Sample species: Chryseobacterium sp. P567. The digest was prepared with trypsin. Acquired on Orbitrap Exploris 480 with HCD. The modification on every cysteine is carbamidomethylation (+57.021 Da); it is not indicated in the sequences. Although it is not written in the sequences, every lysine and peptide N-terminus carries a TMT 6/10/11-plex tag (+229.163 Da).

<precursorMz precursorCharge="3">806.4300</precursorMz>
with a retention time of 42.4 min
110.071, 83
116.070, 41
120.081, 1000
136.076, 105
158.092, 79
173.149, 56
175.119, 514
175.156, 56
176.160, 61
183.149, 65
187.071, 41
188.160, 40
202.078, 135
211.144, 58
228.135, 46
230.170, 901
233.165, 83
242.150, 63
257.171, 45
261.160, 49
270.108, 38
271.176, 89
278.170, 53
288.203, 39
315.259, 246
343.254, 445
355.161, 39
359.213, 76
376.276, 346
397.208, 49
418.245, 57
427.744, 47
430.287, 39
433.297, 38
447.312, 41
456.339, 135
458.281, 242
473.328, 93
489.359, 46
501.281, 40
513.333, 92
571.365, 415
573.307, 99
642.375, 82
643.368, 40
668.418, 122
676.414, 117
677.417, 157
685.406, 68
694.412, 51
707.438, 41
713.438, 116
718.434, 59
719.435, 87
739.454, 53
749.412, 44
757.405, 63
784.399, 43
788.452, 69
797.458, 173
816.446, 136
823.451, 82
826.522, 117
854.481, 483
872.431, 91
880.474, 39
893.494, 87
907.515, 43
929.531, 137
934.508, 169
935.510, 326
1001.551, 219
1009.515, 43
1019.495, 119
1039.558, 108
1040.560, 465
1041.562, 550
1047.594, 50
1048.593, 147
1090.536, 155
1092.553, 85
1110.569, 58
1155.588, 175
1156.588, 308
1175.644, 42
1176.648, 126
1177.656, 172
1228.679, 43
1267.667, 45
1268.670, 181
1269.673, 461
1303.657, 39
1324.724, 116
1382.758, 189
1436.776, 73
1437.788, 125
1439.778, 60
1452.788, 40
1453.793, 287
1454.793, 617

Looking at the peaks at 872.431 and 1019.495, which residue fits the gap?
Subtraction gives 147.064, which matches the residue mass of phenylalanine (F) (147.068).

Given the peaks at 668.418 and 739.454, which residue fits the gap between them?
The distance between the peaks is 71.036, which fits the residue mass of alanine (A), 71.037.

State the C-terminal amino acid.
Residue: lysine (K).

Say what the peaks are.
imm H 110.071, imm F 120.081, whole tag 230.170, y2++ 257.171, b1+ 359.213, y1+ 376.276, PLAD internal 397.208, a2+ 430.287, b2+ 458.281, y2+ 513.333, y3+ 642.375, b4+ 668.418, b5+ 739.454, y4+ 757.405, b6+ 854.481, y5+ 872.431, b7+ 1001.551, y6+ 1019.495, y7+ 1090.536, b9+ 1228.679, y9+ 1303.657

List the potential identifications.
#1 EVPLADFINVAFDDEHK 99%

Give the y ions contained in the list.
y1, y2, y3, y4, y5, y6, y7 and y9.

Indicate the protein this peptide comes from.
4Fe-4S dicluster domain-containing protein (EU348_18225, A0A411DRM4, Chryseobacterium indologenes), residues 700 to 716.

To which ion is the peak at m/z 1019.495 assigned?
The ion at m/z 1019.495 is y6+, corresponding to the last 6 residues (FDDEHK), charge 1+.